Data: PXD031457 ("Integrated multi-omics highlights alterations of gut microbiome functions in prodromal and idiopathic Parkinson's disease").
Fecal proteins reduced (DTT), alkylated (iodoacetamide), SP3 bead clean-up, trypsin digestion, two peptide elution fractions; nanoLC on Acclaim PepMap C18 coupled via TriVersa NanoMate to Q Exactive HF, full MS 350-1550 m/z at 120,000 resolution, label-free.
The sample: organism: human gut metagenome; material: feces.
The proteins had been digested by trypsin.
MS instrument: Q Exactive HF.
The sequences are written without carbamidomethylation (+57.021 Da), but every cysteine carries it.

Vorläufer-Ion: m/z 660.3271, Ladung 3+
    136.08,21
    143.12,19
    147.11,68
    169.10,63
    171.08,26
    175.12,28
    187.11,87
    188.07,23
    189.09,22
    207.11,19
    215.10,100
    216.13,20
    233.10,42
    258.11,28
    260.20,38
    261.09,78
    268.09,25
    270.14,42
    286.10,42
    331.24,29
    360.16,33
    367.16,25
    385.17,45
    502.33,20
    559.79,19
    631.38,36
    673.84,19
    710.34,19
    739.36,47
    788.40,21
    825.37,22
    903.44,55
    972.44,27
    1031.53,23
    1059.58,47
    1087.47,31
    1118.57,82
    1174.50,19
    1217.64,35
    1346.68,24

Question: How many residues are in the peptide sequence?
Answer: A total of 18 residues.

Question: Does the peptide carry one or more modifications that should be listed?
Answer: None to report.

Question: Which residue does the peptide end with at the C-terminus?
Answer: Lysine, K.

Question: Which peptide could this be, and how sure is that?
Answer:
1. VDTSVMEVSKDEQAEAIK - 0.99

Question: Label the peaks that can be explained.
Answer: y1 147.11 | y2 260.20 | y3 331.24 | y8 903.44 | y9 1031.53 | y10 1118.57 | y10^2 559.79 | y11 1217.64 | y12 1346.68 | y12^2 673.84 | y13^2 739.36 | b2 215.10 | b4-H2O 385.17 | a2 187.11 | internal TS-H2O 171.08 | internal TS 189.09 | internal SK 216.13 | internal ME-CO 233.10 | internal EQ 258.11 | internal ME 261.09 | internal VME 360.16